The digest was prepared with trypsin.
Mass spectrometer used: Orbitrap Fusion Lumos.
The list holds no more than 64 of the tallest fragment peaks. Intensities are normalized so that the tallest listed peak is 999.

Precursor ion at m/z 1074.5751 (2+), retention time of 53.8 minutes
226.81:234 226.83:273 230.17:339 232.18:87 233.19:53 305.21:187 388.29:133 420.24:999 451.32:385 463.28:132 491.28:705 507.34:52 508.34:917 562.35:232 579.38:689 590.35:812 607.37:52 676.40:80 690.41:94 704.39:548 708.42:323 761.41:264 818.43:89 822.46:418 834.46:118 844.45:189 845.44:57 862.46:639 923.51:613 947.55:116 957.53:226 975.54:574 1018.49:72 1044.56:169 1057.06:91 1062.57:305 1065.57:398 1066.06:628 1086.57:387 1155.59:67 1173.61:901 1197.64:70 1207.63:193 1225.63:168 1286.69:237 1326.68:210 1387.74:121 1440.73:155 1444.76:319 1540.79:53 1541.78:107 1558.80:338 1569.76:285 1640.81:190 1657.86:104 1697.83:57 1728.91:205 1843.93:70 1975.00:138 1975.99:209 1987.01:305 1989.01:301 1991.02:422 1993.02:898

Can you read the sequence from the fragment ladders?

Precursor (2+) at m/z 1074.5751: neutral mass 2147.136 Da.

The y ladder begins at 19.018 (water plus a proton) and is read from the C-terminus:
y1 451.32: +432.30 = K(+304.21)
y2 508.34: +57.02 = G
y3 579.38: +71.04 = A
y4 708.42: +129.04 = E
y5 822.46: +114.04 = N
y6 923.51: +101.05 = T
y7 1086.57: +163.06 = Y
y8 1173.61: +87.04 = S
y9 1286.69: +113.08 = L/I
y10 1387.74: +101.05 = T
y11 1444.76: +57.02 = G
y12 1558.80: +114.04 = N
y13 1657.86: +99.06 = V
y14 1728.91: +71.05 = A
Remaining mass between the last y ion and MH+: 419.23 = D with the terminal +304.21

b ions, from the N-terminus, starting at a proton (1.007):
b1 420.24: +419.23 = D with the terminal +304.21
b2 491.28: +71.04 = A
b3 590.35: +99.07 = V
b4 704.39: +114.04 = N
b5 761.41: +57.02 = G
b6 862.46: +101.05 = T
b7 975.54: +113.08 = L/I
b8 1062.57: +87.03 = S
b9 1225.63: +163.06 = Y
b10 1326.68: +101.05 = T
b11 1440.73: +114.05 = N
b12 1569.76: +129.03 = E
b13 1640.81: +71.05 = A
b14 1697.83: +57.02 = G
Interval from the last b ion to the full peptide (MH+ less H2O): 432.30 = K(+304.21)

Peptide match [TMTpro]-DAVNGTISYTNEAGK[TMTpro]; calc. mass 2147.136 Da. The masses do not tell L from I, so that choice is not read from the ladders.

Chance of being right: 99%
Fragment annotation:
tag ion 305.21
b(1) 420.24
y(1) 451.32
a(2) 463.28
b(2) 491.28
y(2) 508.34
a(3) 562.35
y(3) 579.38
b(3) 590.35
a(4) 676.40
y(4)-H2O 690.41
b(4) 704.39
y(4) 708.42
b(5) 761.41
y(5) 822.46
a(6) 834.46
b(6)-H2O 844.45
b(6) 862.46
y(6) 923.51
a(7) 947.55
b(7)-H2O 957.53
b(7) 975.54
b(8)-H2O 1044.56
b(8) 1062.57
precursor-H2O++ 1065.57
precursor-NH3++ 1066.06
y(7) 1086.57
y(8)-H2O 1155.59
y(8) 1173.61
a(9) 1197.64
b(9)-H2O 1207.63
b(9) 1225.63
y(9) 1286.69
b(10) 1326.68
y(10) 1387.74
b(11) 1440.73
y(11) 1444.76
y(12)-H2O 1540.79
y(12)-NH3 1541.78
y(12) 1558.80
b(12) 1569.76
b(13) 1640.81
y(13) 1657.86
b(14) 1697.83
y(14) 1728.91